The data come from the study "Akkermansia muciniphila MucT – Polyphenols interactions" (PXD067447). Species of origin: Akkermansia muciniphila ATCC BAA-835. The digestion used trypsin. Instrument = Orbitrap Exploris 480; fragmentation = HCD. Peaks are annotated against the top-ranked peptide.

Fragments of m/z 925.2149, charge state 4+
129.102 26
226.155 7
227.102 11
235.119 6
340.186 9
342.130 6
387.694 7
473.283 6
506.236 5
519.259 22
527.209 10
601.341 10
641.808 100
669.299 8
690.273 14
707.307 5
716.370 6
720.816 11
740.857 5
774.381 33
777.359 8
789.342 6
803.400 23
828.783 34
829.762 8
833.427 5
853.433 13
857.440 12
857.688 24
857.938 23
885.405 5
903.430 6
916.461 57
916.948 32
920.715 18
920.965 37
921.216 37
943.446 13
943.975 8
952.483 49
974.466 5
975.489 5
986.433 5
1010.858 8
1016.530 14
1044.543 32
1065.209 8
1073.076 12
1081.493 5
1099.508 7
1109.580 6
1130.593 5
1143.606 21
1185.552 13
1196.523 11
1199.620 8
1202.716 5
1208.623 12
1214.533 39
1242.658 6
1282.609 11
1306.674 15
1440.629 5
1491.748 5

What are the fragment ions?
y(1)-H2O 129.102 | int KP 226.155 | int PE 227.102 | int PH 235.119 | int PEL 340.186 | int DPE 342.130 | y(8)++ 387.694 | b(5) 506.236 | y(5) 519.259 | y(13)++ 641.808 | b(6) 669.299 | b(13)++ 720.816 | y(15)++ 740.857 | y(8) 774.381 | b(14)++ 777.359 | y(24)+++ 828.783 | y(17)++ 853.433 | y(32)++++ 857.440 | y(32)++++ 13C 857.688 | y(32)++++ 13C2 857.938 | y(9) 903.430 | precursor-H2O++++ 920.715 | precursor-NH3++++ 920.965 | precursor-NH3++++ 13C 921.216 | y(19)-NH3++ 943.975 | y(19)++ 952.483 | y(10) 974.466 | b(27)+++ 975.489 | y(20)++ 1016.530 | y(21)++ 1073.076 | b(10)-H2O 1081.493 | b(10) 1099.508 | b(20)++ 1109.580 | y(12) 1185.552 | b(11)-H2O 1196.523 | b(22)-H2O++ 1199.620 | b(22)++ 1208.623 | b(11) 1214.533 | y(24)++ 1242.658 | y(13) 1282.609 | b(13) 1440.629

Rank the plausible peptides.
EAAPHYTDTIDPELIKPTPKPTPPNAEPSAPGSMK
Estimated confidence: 0.99